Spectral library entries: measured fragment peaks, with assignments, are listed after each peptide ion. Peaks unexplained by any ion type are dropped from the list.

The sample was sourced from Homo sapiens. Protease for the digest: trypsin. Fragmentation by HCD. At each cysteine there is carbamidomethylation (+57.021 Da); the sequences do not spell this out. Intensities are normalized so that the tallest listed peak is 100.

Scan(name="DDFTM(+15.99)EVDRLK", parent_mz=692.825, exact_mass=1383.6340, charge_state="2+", data=[(120.081,100,"immonium F"),(660.825,65,"parent-64(2+)"),(759.435,33,"y6"),(842.473,28,"y7-64"),(504.263,27,"y8(2+)"),(416.297,24,"y3"),(906.469,23,"y7"),(630.393,23,"y5"),(1007.524,23,"y8"),(943.520,22,"y8-64"),(577.797,21,"y9(2+)"),(531.324,20,"y4"),(231.061,19,"b2"),(378.130,19,"b3"),(545.796,18,"y9-64(2+)"),(129.102,16,"y1-18"),(147.113,15,"y1"),(684.318,13,"parent-17(2+)"),(472.261,13,"y8-64(2+)"),(479.180,12,"b4"),(683.816,12,"parent-18(2+)"),(461.169,11,"b4-18"),(603.313,10,"y10-64(2+)"),(130.086,9,"y1-17"),(249.122,8,"internal FT"),(635.807,8,"y10(2+)+i"),(453.737,8,"y7(2+)"),(203.066,8,"a2"),(635.311,8,"y10(2+)"),(260.197,7,"y2"),(741.427,6,"y6-18"),(249.091,6,"internal TM(+15.99)"),(1125.454,5,"b9"),(350.135,5,"a3"),(742.414,5,"y6-17"),(277.085,5,"internal M(+15.99)E"),(221.130,4,"internal FT-28"),(495.257,4,"y8-18(2+)"),(755.252,4,"b6"),(1090.584,3,"y9-64"),(421.740,3,"y7-64(2+)"),(563.230,2,"b9(2+)"),(568.788,2,"y9-18(2+)"),(608.204,2,"b5-18")])
Reliability: 0.99

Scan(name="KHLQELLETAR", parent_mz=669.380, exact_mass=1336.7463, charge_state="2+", data=[(605.334,100,"y10(2+)"),(1072.602,95,"y9"),(110.072,70,"immonium H"),(959.518,63,"y8"),(175.120,36,"y1"),(251.151,30,"internal HL"),(266.162,24,"b2"),(831.458,22,"y7"),(223.156,18,"internal HL-28"),(379.246,16,"b3"),(101.072,14,"immonium Q"),(702.417,13,"y6"),(589.333,10,"y5"),(347.206,10,"y3"),(361.236,8,"b3-18"),(1209.659,8,"y10"),(942.491,6,"y8-17"),(102.056,6,"immonium E"),(476.249,6,"y4"),(112.088,5,"immonium R-17"),(248.151,5,"b2-18"),(242.150,5,"internal LQ"),(249.136,5,"b2-17")])
Reliability: 0.99